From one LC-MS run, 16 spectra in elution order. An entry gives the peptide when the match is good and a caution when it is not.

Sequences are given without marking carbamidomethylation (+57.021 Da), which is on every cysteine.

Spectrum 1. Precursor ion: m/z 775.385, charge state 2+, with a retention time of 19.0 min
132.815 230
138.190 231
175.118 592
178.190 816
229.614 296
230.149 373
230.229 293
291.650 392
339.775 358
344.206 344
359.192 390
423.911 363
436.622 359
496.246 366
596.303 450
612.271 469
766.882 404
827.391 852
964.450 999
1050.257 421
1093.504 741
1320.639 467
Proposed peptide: TKEVQHNCQLHR, strong, 90%
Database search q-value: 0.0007; Source protein: PTB domain-containing engulfment adapter protein 1 (GULP1, Q9UBP9)
Peaks accounted for:
175.118  y1
230.149  b2
359.192  b3
827.391  y6
964.450  y7

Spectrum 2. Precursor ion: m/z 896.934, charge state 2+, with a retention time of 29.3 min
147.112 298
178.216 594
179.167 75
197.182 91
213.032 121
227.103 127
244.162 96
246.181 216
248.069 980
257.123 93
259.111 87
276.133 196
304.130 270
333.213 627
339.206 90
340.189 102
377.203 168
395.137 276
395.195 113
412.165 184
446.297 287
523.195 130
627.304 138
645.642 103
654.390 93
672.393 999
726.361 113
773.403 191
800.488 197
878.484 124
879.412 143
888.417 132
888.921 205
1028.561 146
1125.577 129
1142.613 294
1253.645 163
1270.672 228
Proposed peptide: SCFQQNNNKPEISVK, very strong, 99%
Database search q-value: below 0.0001; Source protein: Utrophin (UTRN, P46939)
Peaks accounted for:
147.112  y1
227.103  int PE
246.181  y2
248.069  b2
257.123  int QQ
276.133  int FQ
333.213  y3
340.189  int PEI
395.137  b3
446.297  y4
523.195  b4
672.393  y6
773.403  y13^2
800.488  y7
888.417  parent-NH3^2
888.921  parent-NH3^2 isotope
1028.561  y9
1142.613  y10
1253.645  y11-NH3
1270.672  y11

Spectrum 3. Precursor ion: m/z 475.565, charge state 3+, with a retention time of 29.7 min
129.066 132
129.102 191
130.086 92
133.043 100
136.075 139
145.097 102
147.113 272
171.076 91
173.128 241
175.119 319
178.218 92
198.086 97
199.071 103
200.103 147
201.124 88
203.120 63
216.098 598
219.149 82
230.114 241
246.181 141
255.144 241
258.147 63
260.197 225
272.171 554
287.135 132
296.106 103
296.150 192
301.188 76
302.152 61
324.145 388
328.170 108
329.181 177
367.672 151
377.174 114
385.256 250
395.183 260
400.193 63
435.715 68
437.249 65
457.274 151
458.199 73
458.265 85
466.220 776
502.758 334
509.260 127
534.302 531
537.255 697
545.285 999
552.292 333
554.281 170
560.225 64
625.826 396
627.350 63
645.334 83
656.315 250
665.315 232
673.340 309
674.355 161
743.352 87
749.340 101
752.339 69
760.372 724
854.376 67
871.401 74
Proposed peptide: HWAAAQSQCLPR, very strong, 99%
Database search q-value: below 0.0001; Source protein: GDH/6PGL endoplasmic bifunctional protein (H6PD, O95479)
Peaks accounted for:
133.043  imm C(cam)
175.119  y1
198.086  int QS-H2O
200.103  int AQ
216.098  int QS
255.144  y2-NH3
272.171  y2
287.135  int AQS
296.150  a2
324.145  b2
367.672  b7-H2O^2
377.174  b3-H2O
385.256  y3
395.183  b3
435.715  y7-H2O^2
466.220  b4
509.260  a5
537.255  b5
545.285  y4
656.315  y5-NH3
665.315  b6
673.340  y5
743.352  y6-NH3
752.339  b7
760.372  y6
871.401  y7-NH3

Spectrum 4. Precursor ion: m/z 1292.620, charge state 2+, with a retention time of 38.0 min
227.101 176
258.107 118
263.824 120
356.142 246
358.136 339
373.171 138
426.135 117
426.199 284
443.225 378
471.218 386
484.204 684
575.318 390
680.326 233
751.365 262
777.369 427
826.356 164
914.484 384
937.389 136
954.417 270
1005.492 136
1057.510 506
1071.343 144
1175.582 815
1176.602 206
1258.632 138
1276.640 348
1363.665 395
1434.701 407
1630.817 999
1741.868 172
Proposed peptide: AGDNIPEEQPVASTPTTVSDGENKK, strong, 90%
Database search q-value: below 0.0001; Source protein: Thioredoxin-related transmembrane protein 2 (TMX2, Q9Y320)
Peaks accounted for:
227.101  int PE
258.107  int EQ
356.142  int PEE
358.136  b4
443.225  a5
471.218  b5
484.204  int PEEQ
575.318  y5
680.326  int PEEQPV
777.369  y7
826.356  b8
937.389  b9-NH3
954.417  b9
1057.510  y20^2
1175.582  y11
1258.632  y12-H2O
1276.640  y12
1363.665  y13
1434.701  y14
1630.817  y16
1741.868  y17-NH3

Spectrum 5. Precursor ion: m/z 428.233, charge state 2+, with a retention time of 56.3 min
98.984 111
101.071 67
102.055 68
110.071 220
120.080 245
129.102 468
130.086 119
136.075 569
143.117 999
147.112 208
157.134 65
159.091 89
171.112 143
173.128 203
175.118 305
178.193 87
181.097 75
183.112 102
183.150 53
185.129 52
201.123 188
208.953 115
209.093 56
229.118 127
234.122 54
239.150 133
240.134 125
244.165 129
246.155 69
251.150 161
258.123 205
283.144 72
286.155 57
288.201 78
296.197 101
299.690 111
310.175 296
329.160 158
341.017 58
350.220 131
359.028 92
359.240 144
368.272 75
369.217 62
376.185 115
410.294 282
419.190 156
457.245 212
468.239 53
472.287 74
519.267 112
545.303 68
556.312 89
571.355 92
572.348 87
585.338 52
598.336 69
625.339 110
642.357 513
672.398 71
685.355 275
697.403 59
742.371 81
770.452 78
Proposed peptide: GIEVFYK, very strong, 99%
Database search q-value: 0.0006; Source protein: Sorting nexin-25 (SNX25, Q9H3E2)
Peaks accounted for:
102.055  imm E
120.080  imm F
129.102  y1-H2O
130.086  y1-NH3
136.075  imm Y
143.117  a2
147.112  y1
171.112  b2
310.175  y2
376.185  int EVF
457.245  y3
556.312  y4
685.355  y5

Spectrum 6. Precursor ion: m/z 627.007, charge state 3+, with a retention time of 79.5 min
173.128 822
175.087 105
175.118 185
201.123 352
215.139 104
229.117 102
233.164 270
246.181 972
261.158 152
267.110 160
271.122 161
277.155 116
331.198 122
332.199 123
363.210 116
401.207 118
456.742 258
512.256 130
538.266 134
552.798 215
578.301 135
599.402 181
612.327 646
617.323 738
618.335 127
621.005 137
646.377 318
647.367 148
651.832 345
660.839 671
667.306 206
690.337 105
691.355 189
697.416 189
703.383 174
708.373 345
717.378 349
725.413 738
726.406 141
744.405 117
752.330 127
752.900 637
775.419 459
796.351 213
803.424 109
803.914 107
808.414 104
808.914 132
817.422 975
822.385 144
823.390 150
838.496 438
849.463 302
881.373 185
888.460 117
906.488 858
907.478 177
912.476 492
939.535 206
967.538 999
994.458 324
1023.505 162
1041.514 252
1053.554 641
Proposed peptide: MRLPNLLEHESLAEVK, very strong, 99%
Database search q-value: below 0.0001; Source protein: Secreted frizzled-related protein 5 (SFRP5, Q5T4F7)
Peaks accounted for:
201.123  b3^2
229.117  int EV
246.181  y2
267.110  int EH
271.122  b2-NH3
363.210  b6^2
456.742  y8^2
512.256  y9-H2O^2
552.798  b9^2
612.327  b5
617.323  b10^2
621.005  parent-H2O^3
646.377  y6
651.832  b11-H2O^2
660.839  b11^2
697.416  a6
717.378  b12^2
725.413  b6
752.900  b13^2
775.419  y7
808.414  b14-H2O^2
808.914  b14-NH3^2
817.422  b14^2
838.496  b7
912.476  y8
967.538  b8
1023.505  y9-H2O
1041.514  y9

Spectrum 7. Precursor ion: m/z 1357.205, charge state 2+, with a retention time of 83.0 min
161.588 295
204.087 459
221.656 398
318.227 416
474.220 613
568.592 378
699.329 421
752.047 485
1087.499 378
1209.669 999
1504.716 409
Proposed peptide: KPPSVTPIFLEPPPKEEGAPGAPEQT, weak, 60%
Peaks accounted for:
474.220  y4
699.329  y7
1209.669  b11
1504.716  y15

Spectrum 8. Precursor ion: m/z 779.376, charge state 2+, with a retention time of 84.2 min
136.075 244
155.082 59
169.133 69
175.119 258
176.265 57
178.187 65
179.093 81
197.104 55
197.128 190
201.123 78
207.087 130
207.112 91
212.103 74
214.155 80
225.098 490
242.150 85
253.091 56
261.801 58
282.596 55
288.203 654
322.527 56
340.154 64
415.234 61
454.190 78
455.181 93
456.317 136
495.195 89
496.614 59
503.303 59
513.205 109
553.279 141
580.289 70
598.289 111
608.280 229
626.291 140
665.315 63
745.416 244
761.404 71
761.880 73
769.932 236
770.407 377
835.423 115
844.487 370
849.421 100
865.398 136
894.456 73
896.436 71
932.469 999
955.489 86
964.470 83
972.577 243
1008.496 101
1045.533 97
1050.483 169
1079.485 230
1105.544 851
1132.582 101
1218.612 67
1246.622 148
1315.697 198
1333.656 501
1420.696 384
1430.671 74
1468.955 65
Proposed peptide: HSSNSLPGLMMDLR, very strong, 99%
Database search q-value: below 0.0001; Source protein: Vacuolar protein sorting-associated protein 45 (VPS45, Q9NRW7)
Peaks accounted for:
155.082  int PG
175.119  y1
197.104  a2
201.123  int SL
207.087  b2-H2O
225.098  b2
288.203  y2
495.195  b5-H2O
513.205  b5
608.280  b6-H2O
626.291  b6
665.315  y5
835.423  y7
932.469  y8
1045.533  y9
1132.582  y10
1246.622  y11
1333.656  y12
1420.696  y13

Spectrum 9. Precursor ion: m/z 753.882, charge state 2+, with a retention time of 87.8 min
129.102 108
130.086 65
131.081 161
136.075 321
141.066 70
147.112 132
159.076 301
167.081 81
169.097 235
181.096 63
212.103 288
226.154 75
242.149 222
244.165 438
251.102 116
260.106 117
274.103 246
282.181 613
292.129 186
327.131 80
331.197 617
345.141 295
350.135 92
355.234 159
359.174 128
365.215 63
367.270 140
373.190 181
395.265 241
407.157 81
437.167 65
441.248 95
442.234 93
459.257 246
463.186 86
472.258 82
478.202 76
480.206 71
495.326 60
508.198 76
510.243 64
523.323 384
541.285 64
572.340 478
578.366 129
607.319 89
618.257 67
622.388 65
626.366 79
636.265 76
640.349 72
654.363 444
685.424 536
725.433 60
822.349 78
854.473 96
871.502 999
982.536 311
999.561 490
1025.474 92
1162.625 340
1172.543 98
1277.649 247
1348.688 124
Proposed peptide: ASADYQWLLQSPK, very strong, 99%
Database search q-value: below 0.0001; Source protein: GPI ethanolamine phosphate transferase 3, catalytic subunit (PIGO, Q8TEQ8)
Peaks accounted for:
129.102  y1-H2O
130.086  y1-NH3
131.081  a2
136.075  imm Y
141.066  b2-H2O
147.112  y1
159.076  b2
212.103  b3-H2O
226.154  y2-H2O
242.149  int LQ
244.165  y2
274.103  int SAD
292.129  int YQ
327.131  b4-H2O
331.197  y3
345.141  b4
350.135  int ADY
355.234  int LLQ
407.157  int DYQ
437.167  int SADY
441.248  y4-H2O
442.234  y4-NH3
459.257  y4
480.206  a5
508.198  b5
572.340  y5
618.257  b6-H2O
636.265  b6
685.424  y6
854.473  y7-NH3
871.502  y7
982.536  y8-NH3
999.561  y8
1162.625  y9
1277.649  y10
1348.688  y11

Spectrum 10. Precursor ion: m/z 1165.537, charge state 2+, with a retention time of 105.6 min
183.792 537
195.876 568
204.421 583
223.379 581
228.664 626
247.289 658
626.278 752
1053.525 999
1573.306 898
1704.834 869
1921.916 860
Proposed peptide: RDDNICNFLEGGSLIGGSDYK, weak, 60%
Peaks accounted for:
626.278  y6
1053.525  y11
1704.834  b15

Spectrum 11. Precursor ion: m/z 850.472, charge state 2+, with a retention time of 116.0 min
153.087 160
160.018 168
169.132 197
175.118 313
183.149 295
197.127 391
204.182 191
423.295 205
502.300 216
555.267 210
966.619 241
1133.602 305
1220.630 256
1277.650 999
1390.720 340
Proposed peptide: VPLLGSSTACIVVLDR, strong, 90%
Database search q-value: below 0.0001; Source protein: Protein phosphatase PTC7 homolog (PPTC7, Q8NI37)
Peaks accounted for:
169.132  a2
175.118  y1
197.127  b2
423.295  b4
502.300  y4
1133.602  y10
1220.630  y11
1277.650  y12
1390.720  y13

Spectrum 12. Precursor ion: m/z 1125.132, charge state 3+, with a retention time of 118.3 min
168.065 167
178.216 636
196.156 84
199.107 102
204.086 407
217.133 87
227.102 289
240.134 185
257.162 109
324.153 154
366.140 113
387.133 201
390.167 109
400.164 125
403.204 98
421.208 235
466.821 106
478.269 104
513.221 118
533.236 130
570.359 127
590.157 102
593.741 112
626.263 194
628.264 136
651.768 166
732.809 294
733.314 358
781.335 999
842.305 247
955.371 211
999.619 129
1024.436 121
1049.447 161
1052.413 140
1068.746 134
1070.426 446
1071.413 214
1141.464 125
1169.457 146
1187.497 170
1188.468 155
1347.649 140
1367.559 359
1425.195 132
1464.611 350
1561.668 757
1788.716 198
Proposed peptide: CEYLM[Oxidation]ELMTPAACPEPPPEAPTEDDHDEL, strong, 90%
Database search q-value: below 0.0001; Source protein: Glucosidase 2 subunit beta (PRKCSH, P14314)
Peaks accounted for:
199.107  int TP
227.102  int PE
240.134  int PAA
324.153  int PEP
387.133  int CPE
390.167  int LM[Oxidation]E
400.164  int PAAC
421.208  int PEPP
626.263  int PAACPE
732.809  y13^2
733.314  y13^2 isotope
781.335  y14^2
842.305  b6
1052.413  y9-H2O
1070.426  y9
1141.464  y10
1169.457  b9-H2O
1367.559  y12
1464.611  y13
1561.668  y14

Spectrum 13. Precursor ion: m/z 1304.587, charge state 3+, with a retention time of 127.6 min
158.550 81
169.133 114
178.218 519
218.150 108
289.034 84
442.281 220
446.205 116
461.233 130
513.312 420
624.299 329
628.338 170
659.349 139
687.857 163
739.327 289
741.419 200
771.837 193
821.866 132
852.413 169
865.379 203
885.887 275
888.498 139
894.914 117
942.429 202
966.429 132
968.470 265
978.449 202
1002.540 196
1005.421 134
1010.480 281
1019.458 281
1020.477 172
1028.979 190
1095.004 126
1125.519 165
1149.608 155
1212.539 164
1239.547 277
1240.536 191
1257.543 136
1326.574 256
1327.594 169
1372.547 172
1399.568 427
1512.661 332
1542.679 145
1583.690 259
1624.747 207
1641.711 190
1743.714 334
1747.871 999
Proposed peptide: DDKPVNCHQYDGLVELATICALCNDSALDYNEAK, very strong, 99%
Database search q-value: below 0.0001; Source protein: Sarcoplasmic/endoplasmic reticulum calcium ATPase 2 (ATP2A2, P16615)
Peaks accounted for:
218.150  y2
446.205  int ATIC
461.233  y4
624.299  y5
739.327  y6
771.837  b13^2
852.413  y7
885.887  b15^2
942.429  b16^2
966.429  b8
1010.480  y9
1019.458  b18-H2O^2
1125.519  y10
1239.547  y11
1257.543  b10
1372.547  b11
1399.568  y12
1512.661  y13
1542.679  b13
1583.690  y14
1641.711  b14
1743.714  y15

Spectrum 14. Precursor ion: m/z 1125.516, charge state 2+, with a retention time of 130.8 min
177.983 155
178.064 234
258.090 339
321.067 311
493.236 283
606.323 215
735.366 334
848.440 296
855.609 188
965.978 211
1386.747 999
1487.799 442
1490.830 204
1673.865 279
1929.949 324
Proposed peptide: CCPCGQTPLSQLLELGSSSR, strong, 90%
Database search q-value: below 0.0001; Source protein: Transcriptional repressor NF-X1 (NFX1, Q12986)
Peaks accounted for:
258.090  int CP
321.067  b2
493.236  y5
606.323  y6
735.366  y7
848.440  y8
1386.747  y13
1487.799  y14
1929.949  y18

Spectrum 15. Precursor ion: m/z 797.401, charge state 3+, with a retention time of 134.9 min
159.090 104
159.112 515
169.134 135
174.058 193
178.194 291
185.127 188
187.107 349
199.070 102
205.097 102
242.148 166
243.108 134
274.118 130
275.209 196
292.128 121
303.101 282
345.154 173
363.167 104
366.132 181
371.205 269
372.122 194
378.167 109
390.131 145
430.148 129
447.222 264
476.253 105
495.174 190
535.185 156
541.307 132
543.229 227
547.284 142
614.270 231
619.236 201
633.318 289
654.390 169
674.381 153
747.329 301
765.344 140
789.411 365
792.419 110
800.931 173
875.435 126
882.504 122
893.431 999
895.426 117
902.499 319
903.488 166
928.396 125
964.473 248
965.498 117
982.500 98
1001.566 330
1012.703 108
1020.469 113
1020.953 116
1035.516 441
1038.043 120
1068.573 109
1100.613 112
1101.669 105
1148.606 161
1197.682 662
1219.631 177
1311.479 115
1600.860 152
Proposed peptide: [Acetyl]-MESYDVIANQPVVIDNGSGVIK, strong, 90%
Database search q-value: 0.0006; Source protein: Alpha-centractin (ACTR1A, P61163)
Peaks accounted for:
174.058  b1
303.101  b2
366.132  int SYD
372.122  b3-H2O
378.167  int YDV
390.131  b3
495.174  int ESYD
535.185  b4-H2O
674.381  y7
789.411  y8
902.499  y9
1001.566  y10
1197.682  y12

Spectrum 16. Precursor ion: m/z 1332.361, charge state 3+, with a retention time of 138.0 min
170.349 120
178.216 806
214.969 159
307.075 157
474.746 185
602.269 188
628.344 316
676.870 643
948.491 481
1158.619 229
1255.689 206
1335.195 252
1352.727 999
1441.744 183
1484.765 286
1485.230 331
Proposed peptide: LEVSVDGLTLSPDPEERPGAEGAPLLPPPLPPPSPPGSGR, weak, 60%
Peaks accounted for:
474.746  y10^2
628.344  y13^2
676.870  y14^2
948.491  y10
1158.619  y12
1255.689  y13
1335.195  y27^2
1352.727  y14
1484.765  y30^2

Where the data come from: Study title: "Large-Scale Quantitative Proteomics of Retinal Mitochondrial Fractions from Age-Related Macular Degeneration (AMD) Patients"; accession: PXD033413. The sample was sourced from Homo sapiens. The sample: material: retinal pigment epithelium, organelle-enriched fraction; clinical group: early AMD (Minnesota Grading System stage 2). Protease: trypsin. Measured on Orbitrap Fusion Lumos.